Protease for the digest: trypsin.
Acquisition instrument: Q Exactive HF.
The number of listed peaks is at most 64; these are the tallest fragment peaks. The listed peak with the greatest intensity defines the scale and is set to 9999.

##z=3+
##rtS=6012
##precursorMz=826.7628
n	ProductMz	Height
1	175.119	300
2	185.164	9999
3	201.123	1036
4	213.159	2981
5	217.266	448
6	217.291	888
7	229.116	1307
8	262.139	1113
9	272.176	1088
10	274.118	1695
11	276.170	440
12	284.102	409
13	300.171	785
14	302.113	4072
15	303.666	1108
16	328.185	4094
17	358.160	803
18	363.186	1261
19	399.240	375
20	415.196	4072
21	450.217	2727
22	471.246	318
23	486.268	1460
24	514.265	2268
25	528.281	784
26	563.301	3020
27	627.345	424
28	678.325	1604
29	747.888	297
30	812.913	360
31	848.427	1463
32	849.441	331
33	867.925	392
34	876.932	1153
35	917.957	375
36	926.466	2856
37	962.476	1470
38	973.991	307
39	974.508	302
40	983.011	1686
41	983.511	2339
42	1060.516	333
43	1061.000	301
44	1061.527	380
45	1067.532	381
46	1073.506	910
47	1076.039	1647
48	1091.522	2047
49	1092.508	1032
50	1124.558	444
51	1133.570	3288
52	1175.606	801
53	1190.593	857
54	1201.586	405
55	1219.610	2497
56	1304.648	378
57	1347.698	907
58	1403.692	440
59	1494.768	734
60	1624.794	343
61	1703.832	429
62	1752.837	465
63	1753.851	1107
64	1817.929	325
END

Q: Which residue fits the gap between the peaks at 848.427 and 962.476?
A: For a gap of 114.049, the match is asparagine (N), with residue mass 114.043.

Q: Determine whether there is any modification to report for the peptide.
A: Nope.

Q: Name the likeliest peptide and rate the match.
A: VIDWLVEEFKKENGIDLSTDK, near certain, 99%

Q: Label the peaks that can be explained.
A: 262.14 (y2) | 363.19 (y3) | 450.22 (y4) | 563.30 (y5) | 678.33 (y6) | 848.43 (y8) | 962.48 (y9) | 1091.52 (y10) | 1219.61 (y11) | 1347.70 (y12) | 1494.77 (y13) | 747.89 (y13^2+) | 1752.84 (y15) | 876.93 (y15^2+) | 926.47 (y16^2+) | 983.01 (y17^2+) | 1076.04 (y18^2+) | 1133.57 (y19^2+) | 213.16 (b2) | 328.19 (b3) | 514.27 (b4) | 627.35 (b5) | 1073.51 (y10-18) | 1201.59 (y11-18) | 867.93 (y15-18^2+) | 917.96 (y16-17^2+) | 973.99 (y17-18^2+) | 974.51 (y17-17^2+) | 1067.53 (y18-17^2+) | 1124.56 (y19-18^2+) | 185.16 (a2) | 486.27 (a4) | 201.12 (LS internal) | 229.12 (ID internal) | 272.18 (WL-28 internal) | 274.12 (DW-28 internal) | 276.17 (FK internal) | 300.17 (WL internal) | 302.11 (DW internal) | 358.16 (VEE internal) | 399.24 (WLV internal) | 415.20 (IDW internal) | 471.25 (LVEE internal) | 528.28 (IDWL internal) | 983.51 (y17^2+ iso1)